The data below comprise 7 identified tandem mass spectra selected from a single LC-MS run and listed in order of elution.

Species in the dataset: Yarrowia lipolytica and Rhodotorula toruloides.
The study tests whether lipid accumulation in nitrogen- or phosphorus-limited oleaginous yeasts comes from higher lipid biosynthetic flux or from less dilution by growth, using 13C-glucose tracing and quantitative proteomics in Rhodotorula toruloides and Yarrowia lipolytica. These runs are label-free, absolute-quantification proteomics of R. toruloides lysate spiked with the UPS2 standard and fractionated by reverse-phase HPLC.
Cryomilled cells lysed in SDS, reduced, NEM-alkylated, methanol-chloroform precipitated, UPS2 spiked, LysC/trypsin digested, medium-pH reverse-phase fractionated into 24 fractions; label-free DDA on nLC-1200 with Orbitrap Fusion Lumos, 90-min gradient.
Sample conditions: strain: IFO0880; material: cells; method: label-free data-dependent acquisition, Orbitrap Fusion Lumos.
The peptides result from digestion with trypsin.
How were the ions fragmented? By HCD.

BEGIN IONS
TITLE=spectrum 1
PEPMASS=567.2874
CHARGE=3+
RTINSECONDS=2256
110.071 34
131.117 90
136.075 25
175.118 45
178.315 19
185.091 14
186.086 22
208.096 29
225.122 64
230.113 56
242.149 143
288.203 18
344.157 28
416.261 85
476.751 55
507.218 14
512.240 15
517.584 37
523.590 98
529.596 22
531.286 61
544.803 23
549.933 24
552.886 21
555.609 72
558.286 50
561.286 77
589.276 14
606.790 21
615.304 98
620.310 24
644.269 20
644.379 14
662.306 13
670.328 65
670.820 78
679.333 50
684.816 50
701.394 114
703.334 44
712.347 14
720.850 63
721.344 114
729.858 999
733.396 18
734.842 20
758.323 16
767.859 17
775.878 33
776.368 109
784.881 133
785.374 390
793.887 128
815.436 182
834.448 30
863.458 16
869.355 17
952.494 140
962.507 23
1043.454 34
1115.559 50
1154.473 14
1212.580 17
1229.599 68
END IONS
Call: IQTQNYHNGLDQLR
P(correct): 0.99
Formula: C72H114N24O24 | Precursor error: -2.0 ppm | Matched intensity: 78%
Marked peaks:
* 110.071 = imm H
* 136.075 = imm Y
* 175.118 = y1
* 225.122 = b2-17
* 230.113 = internal-QT
* 242.149 = b2
* 288.203 = y2
* 344.157 = internal-TQN
* 416.261 = y3
* 476.751 = y8^2+
* 507.218 = internal-TQNY
* 529.596 = y13^3+
* 531.286 = y4
* 558.286 = y9^2+
* 561.286 = p-18^3+
* 606.790 = y10-17^2+
* 615.304 = y10^2+
* 670.328 = y11-18^2+
* 670.820 = y11-17^2+
* 679.333 = y11^2+
* 701.394 = y6
* 720.850 = y12-18^2+
* 721.344 = y12-17^2+
* 729.858 = y12^2+
* 784.881 = y13-18^2+
* 785.374 = y13-17^2+
* 793.887 = y13^2+
* 815.436 = y7
* 952.494 = y8
* 1115.559 = y9
* 1212.580 = y10-17
* 1229.599 = y10

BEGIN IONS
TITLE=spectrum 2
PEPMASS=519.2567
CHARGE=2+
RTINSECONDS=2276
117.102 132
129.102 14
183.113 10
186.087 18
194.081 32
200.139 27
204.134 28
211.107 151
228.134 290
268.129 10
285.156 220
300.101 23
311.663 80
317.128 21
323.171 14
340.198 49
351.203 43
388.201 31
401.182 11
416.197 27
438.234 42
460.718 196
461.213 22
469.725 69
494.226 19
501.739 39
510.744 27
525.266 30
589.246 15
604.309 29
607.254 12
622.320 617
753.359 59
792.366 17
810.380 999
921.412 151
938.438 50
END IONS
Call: VQGMPSSFGK
P(correct): 0.99
Formula: C45H72N12O14S | Precursor error: -2.2 ppm | Matched intensity: 90%
Marked peaks:
* 129.102 = y1-18
* 186.087 = internal-QG
* 200.139 = a2
* 204.134 = y2
* 211.107 = b2-17
* 228.134 = b2
* 268.129 = b3-17
* 285.156 = b3
* 311.663 = y6^2+
* 317.128 = internal-QGM
* 351.203 = y3
* 388.201 = a4
* 416.197 = b4
* 438.234 = y4
* 460.718 = y9-18^2+
* 461.213 = y9-17^2+
* 469.725 = y9^2+
* 510.744 = p-17^2+
* 525.266 = y5
* 604.309 = y6-18
* 622.320 = y6
* 753.359 = y7
* 792.366 = y8-18
* 810.380 = y8
* 921.412 = y9-17
* 938.438 = y9

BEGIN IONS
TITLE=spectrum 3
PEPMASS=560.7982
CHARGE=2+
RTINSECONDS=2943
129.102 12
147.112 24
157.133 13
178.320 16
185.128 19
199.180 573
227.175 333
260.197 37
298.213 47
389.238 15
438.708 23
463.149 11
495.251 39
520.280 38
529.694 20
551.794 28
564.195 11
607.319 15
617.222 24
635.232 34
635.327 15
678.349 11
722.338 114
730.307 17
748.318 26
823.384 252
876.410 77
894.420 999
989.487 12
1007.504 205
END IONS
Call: ILATSDMEIK
P(correct): 0.99
Formula: C48H85N11O17S | Precursor error: -2.4 ppm | Matched intensity: 94%
Marked peaks:
* 129.102 = y1-18
* 147.112 = y1
* 157.133 = internal-LA-28
* 185.128 = internal-LA
* 199.180 = a2
* 227.175 = b2
* 260.197 = y2
* 298.213 = b3
* 389.238 = y3
* 438.708 = y8-18^2+
* 463.149 = internal-SDME
* 495.251 = y9-18^2+
* 520.280 = y4
* 551.794 = p-18^2+
* 722.338 = y6
* 823.384 = y7
* 876.410 = y8-18
* 894.420 = y8
* 989.487 = y9-18
* 1007.504 = y9

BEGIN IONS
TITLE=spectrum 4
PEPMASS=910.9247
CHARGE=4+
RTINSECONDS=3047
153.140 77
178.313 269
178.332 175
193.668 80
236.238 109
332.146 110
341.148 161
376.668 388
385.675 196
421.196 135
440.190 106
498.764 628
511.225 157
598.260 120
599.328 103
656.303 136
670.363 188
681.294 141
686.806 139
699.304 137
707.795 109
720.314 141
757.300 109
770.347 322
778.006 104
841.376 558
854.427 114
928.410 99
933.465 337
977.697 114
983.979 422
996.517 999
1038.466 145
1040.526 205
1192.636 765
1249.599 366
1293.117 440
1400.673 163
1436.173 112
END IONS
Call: HASSGASTAASQSSDSEITGTGWNSAPVPGTAASSIHR
P(correct): 0.90
Formula: C149H234N48O59 | Precursor error: -2.4 ppm | Matched intensity: 83%
Marked peaks:
* 341.148 = b8-18^2+
* 376.668 = b9-18^2+
* 385.675 = b9^2+
* 421.196 = b10^2+
* 440.190 = b5
* 498.764 = y10^2+
* 511.225 = b6
* 598.260 = b7
* 599.328 = y5
* 670.363 = y6
* 681.294 = b8-18
* 699.304 = b8
* 707.795 = b16-18^2+
* 770.347 = b9
* 841.376 = b10
* 854.427 = y17^2+
* 928.410 = b11
* 933.465 = y19^2+
* 983.979 = y20^2+
* 996.517 = y10
* 1038.466 = b12-18
* 1040.526 = y21^2+
* 1192.636 = y12
* 1249.599 = y25^2+
* 1293.117 = y26^2+
* 1400.673 = y28^2+
* 1436.173 = y29^2+

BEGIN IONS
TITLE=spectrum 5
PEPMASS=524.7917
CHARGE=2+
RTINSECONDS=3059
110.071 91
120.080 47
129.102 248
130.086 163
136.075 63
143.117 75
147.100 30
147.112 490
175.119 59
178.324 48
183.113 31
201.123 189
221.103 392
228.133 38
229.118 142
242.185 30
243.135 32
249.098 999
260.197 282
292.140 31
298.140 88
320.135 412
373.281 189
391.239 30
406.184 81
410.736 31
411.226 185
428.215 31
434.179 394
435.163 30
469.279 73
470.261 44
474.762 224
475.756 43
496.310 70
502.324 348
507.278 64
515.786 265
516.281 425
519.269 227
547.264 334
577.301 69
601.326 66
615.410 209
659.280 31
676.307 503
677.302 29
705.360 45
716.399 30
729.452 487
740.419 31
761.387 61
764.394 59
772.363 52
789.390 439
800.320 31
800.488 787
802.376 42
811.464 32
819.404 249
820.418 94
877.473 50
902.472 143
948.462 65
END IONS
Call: [Gln->pyro-Glu]-QHANIELLK
P(correct): 0.99
Formula: C47H77N13O14 | Precursor error: -2.3 ppm | Matched intensity: 77%
Marked peaks:
* 110.071 = imm H
* 129.102 = y1-18
* 130.086 = y1-17
* 147.112 = y1
* 221.103 = a2
* 228.133 = internal-NI
* 242.185 = y2-18
* 243.135 = internal-IE
* 249.098 = b2
* 260.197 = y2
* 292.140 = a3
* 320.135 = b3
* 373.281 = y3
* 406.184 = a4
* 428.215 = internal-ANIE
* 434.179 = b4
* 469.279 = y8^2+
* 470.261 = internal-NIEL
* 502.324 = y4
* 515.786 = p-18^2+
* 516.281 = p-17^2+
* 519.269 = a5
* 547.264 = b5
* 615.410 = y5
* 659.280 = b6-17
* 676.307 = b6
* 729.452 = y6
* 772.363 = b7-17
* 789.390 = b7
* 800.488 = y7
* 902.472 = b8

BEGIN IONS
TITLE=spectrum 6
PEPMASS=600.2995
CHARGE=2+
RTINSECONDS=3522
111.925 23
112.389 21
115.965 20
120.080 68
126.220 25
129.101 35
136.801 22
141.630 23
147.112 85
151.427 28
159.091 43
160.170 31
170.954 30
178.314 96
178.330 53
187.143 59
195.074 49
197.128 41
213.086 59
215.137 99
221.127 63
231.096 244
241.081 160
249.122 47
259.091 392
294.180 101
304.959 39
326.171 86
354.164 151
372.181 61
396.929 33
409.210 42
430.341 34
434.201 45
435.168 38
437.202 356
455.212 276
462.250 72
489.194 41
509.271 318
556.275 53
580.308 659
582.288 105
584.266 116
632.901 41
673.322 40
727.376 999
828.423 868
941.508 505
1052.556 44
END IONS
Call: EELTFASQFK
P(correct): 0.99
Formula: C55H82N12O18 | Precursor error: -2.1 ppm | Matched intensity: 77%
Marked peaks:
* 120.080 = imm F
* 129.101 = y1-18
* 147.112 = y1
* 187.143 = internal-LT-28
* 197.128 = internal-LT-18
* 215.137 = internal-LT
* 221.127 = internal-TF-28
* 231.096 = a2
* 241.081 = b2-18
* 249.122 = internal-TF
* 259.091 = b2
* 294.180 = y2
* 354.164 = b3-18
* 434.201 = internal-FASQ
* 455.212 = b4-18
* 462.250 = y8-18^2+
* 509.271 = y4
* 580.308 = y5
* 673.322 = b6-18
* 727.376 = y6
* 828.423 = y7
* 941.508 = y8

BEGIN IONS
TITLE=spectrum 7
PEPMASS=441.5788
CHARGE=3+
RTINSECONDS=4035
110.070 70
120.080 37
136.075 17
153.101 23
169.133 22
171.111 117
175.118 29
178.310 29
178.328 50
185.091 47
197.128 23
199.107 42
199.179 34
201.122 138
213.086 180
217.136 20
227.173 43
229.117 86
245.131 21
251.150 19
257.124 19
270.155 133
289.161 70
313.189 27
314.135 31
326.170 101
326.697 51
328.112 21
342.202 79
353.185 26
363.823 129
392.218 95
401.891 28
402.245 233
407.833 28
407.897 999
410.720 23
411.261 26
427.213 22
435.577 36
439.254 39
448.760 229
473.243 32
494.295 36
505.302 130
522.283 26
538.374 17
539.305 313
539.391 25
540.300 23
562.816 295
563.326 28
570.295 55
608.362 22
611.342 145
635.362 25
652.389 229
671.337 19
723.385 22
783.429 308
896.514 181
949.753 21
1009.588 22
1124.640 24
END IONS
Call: TPDILMIHLNR
P(correct): 0.99
Formula: C58H99N17O16S | Precursor error: -2.3 ppm | Matched intensity: 86%
Marked peaks:
* 110.070 = imm H
* 171.111 = a2
* 175.118 = y1
* 185.091 = internal-PD-28
* 199.107 = b2
* 199.179 = internal-IL-28
* 201.122 = internal-DI-28
* 213.086 = internal-PD
* 217.136 = internal-LM-28
* 227.173 = internal-IL
* 229.117 = internal-DI
* 245.131 = internal-LM
* 251.150 = internal-IH
* 270.155 = y4^2+
* 289.161 = y2
* 314.135 = b3
* 326.170 = internal-PDI
* 326.697 = y5^2+
* 342.202 = internal-DIL
* 392.218 = y6^2+
* 402.245 = y3
* 407.897 = y10^3+
* 427.213 = b4
* 435.577 = p-18^3+
* 439.254 = internal-PDIL
* 448.760 = y7^2+
* 473.243 = internal-DILM
* 505.302 = y8^2+
* 539.305 = y4
* 540.300 = b5
* 562.816 = y9^2+
* 570.295 = internal-PDILM
* 611.342 = y10^2+
* 635.362 = y5-17
* 652.389 = y5
* 671.337 = b6
* 783.429 = y6
* 896.514 = y7
* 1009.588 = y8